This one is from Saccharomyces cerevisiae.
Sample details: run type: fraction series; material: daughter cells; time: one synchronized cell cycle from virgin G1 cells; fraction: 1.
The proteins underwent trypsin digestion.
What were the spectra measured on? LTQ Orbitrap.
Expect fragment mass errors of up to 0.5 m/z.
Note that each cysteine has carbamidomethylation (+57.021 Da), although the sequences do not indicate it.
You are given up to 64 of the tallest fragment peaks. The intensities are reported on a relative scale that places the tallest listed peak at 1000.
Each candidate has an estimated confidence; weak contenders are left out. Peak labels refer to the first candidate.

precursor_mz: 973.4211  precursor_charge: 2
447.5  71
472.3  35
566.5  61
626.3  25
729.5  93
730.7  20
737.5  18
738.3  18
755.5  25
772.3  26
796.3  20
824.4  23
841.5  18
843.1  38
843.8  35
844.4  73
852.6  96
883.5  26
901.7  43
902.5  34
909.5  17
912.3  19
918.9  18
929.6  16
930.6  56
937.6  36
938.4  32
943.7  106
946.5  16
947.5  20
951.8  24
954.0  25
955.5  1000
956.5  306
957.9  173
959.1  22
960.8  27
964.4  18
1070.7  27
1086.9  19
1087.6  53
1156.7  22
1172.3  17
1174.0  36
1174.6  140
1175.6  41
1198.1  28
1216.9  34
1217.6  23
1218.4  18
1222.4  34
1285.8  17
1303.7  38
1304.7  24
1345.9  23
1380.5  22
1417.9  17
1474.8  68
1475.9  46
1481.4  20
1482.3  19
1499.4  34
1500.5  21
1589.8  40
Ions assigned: 566.5 is y5, 729.5 is y6, 844.4 is y7, 1087.6 is y9, 1174.6 is y10, 1303.7 is y11, 1474.8 is y13, 1589.8 is y14, 852.6 is y15 2+, 472.3 is b4, 772.3 is b7, 1217.6 is b11, 1380.5 is b12, 1156.7 is y10-H2O, 626.3 is b6-NH3, 755.5 is b7-NH3, 955.5 is b9-H2O or y8-H2O, 1175.6 is y10 M+1, 1304.7 is y11 M+1, 1475.9 is y13 M+1
First choice: IENDGNESNEDYLGNEK[Label:13C(6)] (confidence 99%)
Modifications: a heavy SILAC label on K17
Calculated mass: 1944.8280 Da
Source protein: Transcriptional activator ARO80 (ARO80, Q04052)
Neutral mass: 1944.828 Da